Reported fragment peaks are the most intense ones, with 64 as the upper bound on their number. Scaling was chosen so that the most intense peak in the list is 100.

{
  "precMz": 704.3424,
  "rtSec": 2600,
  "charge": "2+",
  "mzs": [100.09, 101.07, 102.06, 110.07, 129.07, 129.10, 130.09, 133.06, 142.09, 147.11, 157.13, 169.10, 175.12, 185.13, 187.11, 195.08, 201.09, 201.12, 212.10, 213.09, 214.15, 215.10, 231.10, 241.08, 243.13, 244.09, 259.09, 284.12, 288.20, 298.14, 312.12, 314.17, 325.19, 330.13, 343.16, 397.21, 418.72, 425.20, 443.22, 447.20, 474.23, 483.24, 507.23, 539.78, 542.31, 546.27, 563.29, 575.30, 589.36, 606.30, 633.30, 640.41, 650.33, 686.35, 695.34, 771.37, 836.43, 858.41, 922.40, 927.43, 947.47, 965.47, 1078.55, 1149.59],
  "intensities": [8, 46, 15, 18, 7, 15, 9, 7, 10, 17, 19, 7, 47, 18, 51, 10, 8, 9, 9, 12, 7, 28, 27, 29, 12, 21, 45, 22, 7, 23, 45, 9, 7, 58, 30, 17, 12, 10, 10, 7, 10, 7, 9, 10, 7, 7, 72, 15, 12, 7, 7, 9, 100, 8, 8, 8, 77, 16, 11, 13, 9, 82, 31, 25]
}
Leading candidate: EEALEK(+58.01)SPYQR, 0.75
Identified fragments: 101.07 = Q immonium, 102.06 = a1, 157.13 = internal AL-CO, 175.12 = y1, 185.13 = internal AL, 201.09 = internal EA, 231.10 = a2, 241.08 = b2-H2O, 243.13 = internal LE, 259.09 = b2, 312.12 = b3-H2O, 314.17 = internal EAL, 330.13 = b3, 418.72 = y6²⁺, 425.20 = b4-H2O, 474.23 = y7-H2O²⁺, 483.24 = y7²⁺, 539.78 = y8²⁺, 546.27 = y4-NH3, 563.29 = y4, 575.30 = y9²⁺, 633.30 = y5-NH3, 650.33 = y5, 695.34 = precursor-H2O²⁺, 836.43 = y6, 947.47 = y7-H2O, 965.47 = y7, 1078.55 = y8, 1149.59 = y9

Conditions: Species in the dataset: Caenorhabditis elegans and Homo sapiens. Digested with trypsin. Mass spectrometer: Q Exactive HF. Fragmentation method: HCD.